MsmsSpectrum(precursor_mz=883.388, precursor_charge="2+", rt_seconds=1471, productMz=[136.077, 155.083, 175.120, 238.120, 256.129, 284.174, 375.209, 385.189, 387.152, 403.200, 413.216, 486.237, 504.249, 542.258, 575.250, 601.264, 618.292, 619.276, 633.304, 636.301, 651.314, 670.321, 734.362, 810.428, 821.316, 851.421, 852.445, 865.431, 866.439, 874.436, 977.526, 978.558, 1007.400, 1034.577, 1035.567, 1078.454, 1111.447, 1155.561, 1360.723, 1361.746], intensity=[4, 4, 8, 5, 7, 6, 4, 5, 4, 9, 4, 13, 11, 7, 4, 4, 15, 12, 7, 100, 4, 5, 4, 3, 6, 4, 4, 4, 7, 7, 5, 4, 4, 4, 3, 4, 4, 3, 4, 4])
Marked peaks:
m/z 284.174: y2 +HK
m/z 413.216: y3 +E
m/z 542.258: y4 +E
m/z 670.321: y5 +Q
m/z 821.316: y6 +C[Trioxidation]
m/z 1007.400: y7 +W
m/z 575.250: b5
m/z 136.077: imm Y
Match: YPNAELAWC[Trioxidation]QEEHK
Estimated confidence: 0.40
Precursor neutral mass: 1764.761 Da

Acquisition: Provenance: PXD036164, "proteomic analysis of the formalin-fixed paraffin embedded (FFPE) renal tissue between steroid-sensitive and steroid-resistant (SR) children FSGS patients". Species sampled: Homo sapiens. Conditions of this sample: material: kidney biopsy, formalin-fixed paraffin-embedded; clinical group: focal segmental glomerulosclerosis (children). Digestion protease: trypsin. Peptides were fragmented with HCD and the spectra were recorded on Q Exactive HF.